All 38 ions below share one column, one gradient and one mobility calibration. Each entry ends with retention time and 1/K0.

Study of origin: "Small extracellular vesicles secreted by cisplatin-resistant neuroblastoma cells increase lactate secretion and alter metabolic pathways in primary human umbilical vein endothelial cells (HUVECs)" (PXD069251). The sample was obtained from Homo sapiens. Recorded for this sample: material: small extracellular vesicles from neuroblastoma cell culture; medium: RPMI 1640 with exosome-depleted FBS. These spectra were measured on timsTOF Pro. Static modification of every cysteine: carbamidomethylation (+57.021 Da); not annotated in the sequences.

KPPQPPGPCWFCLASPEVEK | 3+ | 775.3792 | 39.7 min | 0.930
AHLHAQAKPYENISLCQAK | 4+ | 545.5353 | 16.3 min | 0.851
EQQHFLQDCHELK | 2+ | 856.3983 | 15.9 min | 1.091
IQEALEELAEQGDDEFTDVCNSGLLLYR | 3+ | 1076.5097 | 55.7 min | 1.051
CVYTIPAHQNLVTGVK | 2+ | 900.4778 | 27.7 min | 1.166
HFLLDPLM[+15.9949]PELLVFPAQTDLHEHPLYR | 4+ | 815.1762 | 51.6 min | 1.044
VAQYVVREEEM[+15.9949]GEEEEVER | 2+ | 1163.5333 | 21.8 min | 1.211
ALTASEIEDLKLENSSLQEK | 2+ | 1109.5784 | 33.5 min | 1.318
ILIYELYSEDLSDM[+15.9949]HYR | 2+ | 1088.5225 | 43.3 min | 1.237
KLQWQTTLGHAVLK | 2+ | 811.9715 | 27.4 min | 1.079
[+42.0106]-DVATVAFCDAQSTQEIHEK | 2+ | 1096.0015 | 39.9 min | 1.317
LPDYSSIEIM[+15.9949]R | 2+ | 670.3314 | 30.9 min | 0.951
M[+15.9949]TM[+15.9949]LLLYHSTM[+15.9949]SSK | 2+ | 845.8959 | 20.3 min | 1.122
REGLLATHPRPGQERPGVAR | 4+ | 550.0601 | 11.4 min | 0.837
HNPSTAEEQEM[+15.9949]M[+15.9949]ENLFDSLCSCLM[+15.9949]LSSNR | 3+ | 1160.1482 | 46.0 min | 1.058
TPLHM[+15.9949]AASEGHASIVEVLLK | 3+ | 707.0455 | 33.8 min | 0.901
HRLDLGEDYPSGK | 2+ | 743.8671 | 15.6 min | 0.993
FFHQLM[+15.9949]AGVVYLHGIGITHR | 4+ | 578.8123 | 35.9 min | 0.844
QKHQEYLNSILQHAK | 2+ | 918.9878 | 19.6 min | 1.132
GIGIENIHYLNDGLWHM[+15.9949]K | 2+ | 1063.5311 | 37.6 min | 1.238
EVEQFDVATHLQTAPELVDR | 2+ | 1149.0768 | 37.6 min | 1.242
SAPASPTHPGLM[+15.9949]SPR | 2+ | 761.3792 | 13.0 min | 1.029
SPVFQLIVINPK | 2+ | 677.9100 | 45.4 min | 0.988
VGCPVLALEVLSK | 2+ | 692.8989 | 45.2 min | 0.959
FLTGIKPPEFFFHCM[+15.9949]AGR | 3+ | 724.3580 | 40.9 min | 0.971
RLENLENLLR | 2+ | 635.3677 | 32.8 min | 0.953
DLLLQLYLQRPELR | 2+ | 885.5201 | 48.0 min | 1.145
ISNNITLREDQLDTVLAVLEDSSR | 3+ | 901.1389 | 53.9 min | 1.001
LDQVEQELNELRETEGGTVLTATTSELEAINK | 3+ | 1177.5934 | 54.8 min | 1.302
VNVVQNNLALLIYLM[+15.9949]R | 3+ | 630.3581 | 54.1 min | 0.890
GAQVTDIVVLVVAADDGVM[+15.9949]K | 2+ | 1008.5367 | 54.2 min | 1.270
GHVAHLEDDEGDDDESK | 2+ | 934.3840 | 9.9 min | 1.082
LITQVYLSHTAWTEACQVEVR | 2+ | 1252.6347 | 39.7 min | 1.287
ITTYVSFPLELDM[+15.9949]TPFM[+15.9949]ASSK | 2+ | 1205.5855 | 52.2 min | 1.274
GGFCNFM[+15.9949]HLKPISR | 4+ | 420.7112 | 23.1 min | 0.745
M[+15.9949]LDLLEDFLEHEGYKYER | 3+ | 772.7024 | 48.0 min | 0.991
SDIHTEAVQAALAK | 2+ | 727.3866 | 21.8 min | 1.011
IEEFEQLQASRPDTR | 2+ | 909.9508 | 23.8 min | 1.091